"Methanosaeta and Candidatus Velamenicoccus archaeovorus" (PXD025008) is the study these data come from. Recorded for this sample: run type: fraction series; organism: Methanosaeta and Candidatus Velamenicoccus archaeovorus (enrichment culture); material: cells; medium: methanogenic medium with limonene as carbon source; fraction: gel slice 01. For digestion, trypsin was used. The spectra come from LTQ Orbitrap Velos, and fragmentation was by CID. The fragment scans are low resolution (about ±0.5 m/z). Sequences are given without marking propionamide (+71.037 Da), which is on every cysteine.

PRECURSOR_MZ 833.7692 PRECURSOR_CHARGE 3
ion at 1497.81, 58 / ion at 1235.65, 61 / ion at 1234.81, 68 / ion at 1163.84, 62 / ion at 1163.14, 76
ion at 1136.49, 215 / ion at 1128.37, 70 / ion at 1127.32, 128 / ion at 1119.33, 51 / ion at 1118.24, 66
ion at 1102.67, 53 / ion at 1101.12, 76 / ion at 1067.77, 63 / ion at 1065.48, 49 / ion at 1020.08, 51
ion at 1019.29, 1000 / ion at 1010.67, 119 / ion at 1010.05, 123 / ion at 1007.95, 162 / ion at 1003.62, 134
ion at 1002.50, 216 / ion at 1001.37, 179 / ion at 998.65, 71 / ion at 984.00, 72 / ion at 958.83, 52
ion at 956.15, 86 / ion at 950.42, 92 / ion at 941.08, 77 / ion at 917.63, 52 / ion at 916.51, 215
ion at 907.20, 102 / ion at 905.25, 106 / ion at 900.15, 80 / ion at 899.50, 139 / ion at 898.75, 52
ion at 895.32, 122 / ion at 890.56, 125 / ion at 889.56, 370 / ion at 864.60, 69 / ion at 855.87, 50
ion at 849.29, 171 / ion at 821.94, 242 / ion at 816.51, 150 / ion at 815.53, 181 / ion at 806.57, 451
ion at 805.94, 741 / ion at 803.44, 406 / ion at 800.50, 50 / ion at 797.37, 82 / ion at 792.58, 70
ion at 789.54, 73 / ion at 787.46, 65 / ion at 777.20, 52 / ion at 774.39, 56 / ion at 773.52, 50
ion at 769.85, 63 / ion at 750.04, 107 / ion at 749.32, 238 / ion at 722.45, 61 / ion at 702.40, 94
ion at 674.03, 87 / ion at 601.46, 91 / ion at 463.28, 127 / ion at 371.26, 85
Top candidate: DIAYPVMVLPINAWLTTDDPVR
Probability: 0.99
Next best: -
Chemical formula: C115H179N27O33S; Backbone bonds with an ion: 12 of 21; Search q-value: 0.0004
Interpreted peaks: 371.26 is y3 | 601.46 is y5 | 702.40 is y6 | 803.44 is y7 | 916.51 is y8 | 1102.67 is y9 | 1497.81 is y13 | 749.32 is y13++ | 805.94 is y14++ | 1019.29 is y18++ | 1136.49 is y20++ | 463.28 is b4 | 889.56 is b8 | 1002.50 is b9 | 792.58 is b14++ | 849.29 is b15++ | 950.42 is b17++ | 1007.95 is b18++ | 1163.14 is b21++ | 1010.05 is y18-H2O++ | 1127.32 is y20-H2O++ | 941.08 is b17-H2O++ | 998.65 is b18-H2O++ | 899.50 is b16++ or y8-NH3 | 890.56 is b8 isotope | 917.63 is y8 isotope | 1003.62 is b9 isotope